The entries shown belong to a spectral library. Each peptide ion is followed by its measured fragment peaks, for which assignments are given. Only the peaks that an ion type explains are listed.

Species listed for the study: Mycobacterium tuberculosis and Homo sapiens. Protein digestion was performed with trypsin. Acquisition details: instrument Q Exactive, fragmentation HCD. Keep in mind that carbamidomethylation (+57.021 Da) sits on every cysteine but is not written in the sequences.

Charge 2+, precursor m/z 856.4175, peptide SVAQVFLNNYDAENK
101.071/27.2 (Imm-Q)
120.081/41.6 (Imm-F)
129.102/35.9 (y1-H2O)
130.085/7.8 (y1-NH3)
136.075/30.1 (Imm-Y)
147.112/14.7 (y1)
159.112/100.0 (a2)
171.112/10.6 (int(VA))
187.107/98.7 (b2)
200.102/75.5 (int(AQ))
200.139/12.1 (int(QV-CO))
228.133/13.3 (int(QV))
229.092/9.0 (int(NN))
240.133/12.5 (b3-H2O)
247.143/9.8 (int(VF))
258.144/25.4 (b3)
261.155/36.5 (y2)
299.170/34.4 (int(VAQ))
368.193/15.4 (b4-H2O)
375.201/7.7 (int(QVF))
386.202/31.2 (b4)
390.198/12.7 (y3)
457.275/7.6 (a5)
461.233/30.2 (y4)
467.259/10.2 (b5-H2O)
468.244/10.2 (b5-NH3)
485.272/12.7 (b5)
576.259/25.9 (y5)
739.319/11.8 (y6)
853.367/19.5 (y7)
950.380/12.8 (y8-NH3)
967.405/37.2 (y8)
1080.490/25.5 (y9)
1210.531/7.1 (y10-NH3)
1227.558/46.4 (y10)
1326.629/15.5 (y11)
Certainty: confident, 99%